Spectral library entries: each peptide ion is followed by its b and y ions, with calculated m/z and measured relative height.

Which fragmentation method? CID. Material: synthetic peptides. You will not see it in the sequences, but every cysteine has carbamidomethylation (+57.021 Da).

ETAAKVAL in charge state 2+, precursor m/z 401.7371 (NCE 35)
132.1019=73 y1
203.1390=54 y2
231.0975=15 b2
286.6920=27 y6^2
302.1347=42 b3
336.1898=8 b7^2
373.1718=54 b4
430.3024=100 y4
501.2667=27 b5
572.3766=38 y6
671.3723=8 b7

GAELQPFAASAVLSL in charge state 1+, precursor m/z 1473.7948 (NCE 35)
499.2511=2 b5
731.4298=3 y8
743.3723=3 b7
814.4094=12 b8
885.4465=30 b9
972.4785=13 b10
975.5510=32 y10
1043.5156=24 b11
1103.6095=5 y11
1142.5841=93 b12
1216.6936=2 y12
1255.6681=100 b13
1342.7002=79 b14
1345.7362=2 y13

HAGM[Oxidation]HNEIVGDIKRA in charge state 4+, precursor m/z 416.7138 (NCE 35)
209.1033=7 b2
244.1712=100 y4^2
246.1561=4 y2
275.6132=4 b5^2
301.6847=1 y5^2
302.8011=2 b8^3
330.1954=4 y6^2
332.6346=6 b6^2
354.8310=2 b10^3
372.2120=4 y10^3
374.2510=24 y3
379.7296=7 y7^2
393.1733=5 b11^3
397.1559=31 b7^2
430.8680=2 b12^3
436.2716=5 y8^2
453.6980=17 b8^2
473.5663=3 b13^3
485.9173=7 y13^3
487.3351=4 y4
500.7929=7 y9^2
503.2322=15 b9^2
509.5963=8 y14^3
525.6000=2 b14^3
531.7429=9 b10^2
550.2191=3 b5
557.8144=20 y10^2
589.2564=72 b11^2
645.7984=2 b12^2
659.3835=3 y6
699.8616=2 y12^2
758.4519=1 y7
793.3046=1 b7

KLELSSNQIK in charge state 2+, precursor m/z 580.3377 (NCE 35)
242.1863=11 b2
260.1969=5 y2
371.2289=14 b3
386.7136=2 b7^2
388.2554=2 y3
395.2269=4 y7^2
450.7429=9 b8^2
484.3130=17 b4
502.2984=6 y4
507.2849=3 b9^2
516.2902=2 y9^2
571.3450=57 b5
589.3304=15 y5
658.3770=5 b6
676.3624=59 y6
772.4199=9 b7
789.4465=58 y7
900.4785=34 b8
918.4891=100 y8
1013.5626=29 b9
1031.5731=81 y9